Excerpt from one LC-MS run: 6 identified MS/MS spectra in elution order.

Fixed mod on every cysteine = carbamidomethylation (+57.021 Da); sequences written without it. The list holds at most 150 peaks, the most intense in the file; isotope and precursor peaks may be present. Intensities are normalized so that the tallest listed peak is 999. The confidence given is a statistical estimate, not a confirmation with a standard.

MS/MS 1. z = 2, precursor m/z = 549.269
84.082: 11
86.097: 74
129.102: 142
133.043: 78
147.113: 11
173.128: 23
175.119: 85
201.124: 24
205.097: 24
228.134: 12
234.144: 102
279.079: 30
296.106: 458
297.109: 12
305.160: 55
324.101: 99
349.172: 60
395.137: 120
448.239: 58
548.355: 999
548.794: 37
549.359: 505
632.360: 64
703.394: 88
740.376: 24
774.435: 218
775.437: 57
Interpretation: CYAAAIVDSK - firm, 99%
PTMs: only the fixed ones; Bonds covered: 7 of 9; Organism: Pseudomonas putida
Assigned peaks:
mz,ion
147.11,y1
234.14,y2
349.17,y3
448.24,y4
632.36,y6
703.39,y7
774.44,y8
324.10,b2
395.14,b3
129.10,y1-18
133.04,a1
296.11,a2
84.08,immonium K-17
86.10,immonium L/I
297.11,a2 isotope
775.44,y8 isotope

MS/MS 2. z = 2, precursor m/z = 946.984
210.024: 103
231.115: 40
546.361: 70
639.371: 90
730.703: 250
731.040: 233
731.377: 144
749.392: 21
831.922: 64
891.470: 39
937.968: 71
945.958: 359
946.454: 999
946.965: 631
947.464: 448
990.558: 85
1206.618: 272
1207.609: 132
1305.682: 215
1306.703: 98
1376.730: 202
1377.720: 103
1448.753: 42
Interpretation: VMTNAAVSEVTEDGLKTK - good, 90%
PTMs: none; Bonds covered: 7 of 17; Organism: Pseudomonas putida
Assigned peaks:
mz,ion
546.36,y5
891.47,y8
990.56,y9
1206.62,y11
1305.68,y12
1376.73,y13
831.92,y16^2+
231.12,b2
937.97,parent-18^2+

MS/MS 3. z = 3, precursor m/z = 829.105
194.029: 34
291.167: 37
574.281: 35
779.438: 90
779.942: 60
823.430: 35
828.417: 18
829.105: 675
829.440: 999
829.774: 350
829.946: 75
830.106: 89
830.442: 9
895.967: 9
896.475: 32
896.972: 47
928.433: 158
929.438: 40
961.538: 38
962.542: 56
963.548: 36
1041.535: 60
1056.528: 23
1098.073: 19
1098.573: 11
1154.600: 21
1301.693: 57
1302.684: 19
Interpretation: ARAELGLGASDLFKKPEQPADSGK - good, 90%
PTMs: none; Bonds covered: 5 of 23; Organism: Pseudomonas putida
Assigned peaks:
mz,ion
291.17,y3
574.28,y6
928.43,y9
1056.53,y10
1041.54,b11
779.44,b15^2+
1098.07,b21^2+
823.43,parent-17^3+
829.11,parent^3+
779.94,b15^2+ isotope
829.44,parent^3+ isotope
829.77,parent^3+ 2nd isotope
830.11,parent^3+ 3rd isotope
929.44,y9 isotope
1098.57,b21^2+ isotope

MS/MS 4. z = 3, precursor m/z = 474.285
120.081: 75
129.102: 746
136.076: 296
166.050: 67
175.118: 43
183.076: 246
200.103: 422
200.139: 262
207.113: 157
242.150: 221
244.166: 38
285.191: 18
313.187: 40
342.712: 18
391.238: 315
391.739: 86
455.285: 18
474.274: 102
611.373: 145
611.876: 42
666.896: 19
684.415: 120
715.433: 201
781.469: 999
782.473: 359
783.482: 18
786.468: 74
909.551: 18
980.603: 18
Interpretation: AQAGLAKPPLWIR - firm, 99%
PTMs: none; Bonds covered: 6 of 12; Organism: Pseudomonas putida
Assigned peaks:
mz,ion
175.12,y1
684.42,y5
342.71,y5^2+
781.47,y6
391.24,y6^2+
909.55,y7
455.29,y7^2+
980.60,y8
611.37,y11^2+
200.10,b2
666.90,y12-17^2+
183.08,b2-17
200.14,AK internal
242.15,AGL internal
313.19,AGLA internal
391.74,y6^2+ isotope
611.88,y11^2+ isotope
782.47,y6 isotope
783.48,y6 2nd isotope

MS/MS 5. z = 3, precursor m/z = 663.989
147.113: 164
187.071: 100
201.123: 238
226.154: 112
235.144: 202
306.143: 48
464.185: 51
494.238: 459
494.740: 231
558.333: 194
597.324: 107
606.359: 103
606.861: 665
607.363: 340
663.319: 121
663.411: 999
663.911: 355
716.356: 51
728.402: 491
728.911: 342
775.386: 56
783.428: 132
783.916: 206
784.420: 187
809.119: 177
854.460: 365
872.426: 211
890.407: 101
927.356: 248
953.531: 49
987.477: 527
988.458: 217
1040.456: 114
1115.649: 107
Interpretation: KEGTVNSVGMPDAWANWK - good, 90%
PTMs: none; Bonds covered: 5 of 17; Organism: Pseudomonas putida
Assigned peaks:
mz,ion
147.11,y1
775.39,y6
890.41,y7
987.48,y8
494.24,y8^2+
716.36,b7
494.74,y8^2+ isotope

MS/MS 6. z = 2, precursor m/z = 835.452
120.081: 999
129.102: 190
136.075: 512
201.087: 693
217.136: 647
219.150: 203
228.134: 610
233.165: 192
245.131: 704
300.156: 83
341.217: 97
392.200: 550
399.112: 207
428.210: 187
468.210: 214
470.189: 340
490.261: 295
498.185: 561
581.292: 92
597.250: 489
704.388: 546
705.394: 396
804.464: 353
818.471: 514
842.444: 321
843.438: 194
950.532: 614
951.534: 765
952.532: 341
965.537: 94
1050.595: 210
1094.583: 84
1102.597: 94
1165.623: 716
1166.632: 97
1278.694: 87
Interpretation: MLFIAEFPELFGKK - good, 90%
PTMs: none; Bonds covered: 6 of 13; Organism: Pseudomonas putida
Assigned peaks:
mz,ion
818.47,y7
965.54,y8
1094.58,y9
1165.62,y10
1278.69,y11
245.13,b2
392.20,b3
129.10,y1-18
704.39,y6-17
217.14,a2
201.09,AE internal
120.08,immonium F
705.39,y6-17 isotope
1166.63,y10 isotope

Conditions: Species sampled: Pseudomonas putida KT2440. Conditions of this sample: strain: PaW85 (KT2440 isogenic); material: whole cells; genotype: truA deletion; medium: M9 glucose + casamino acids; time: mid-log phase. The enzyme used for digestion was trypsin. Acquisition instrument: LTQ Orbitrap XL.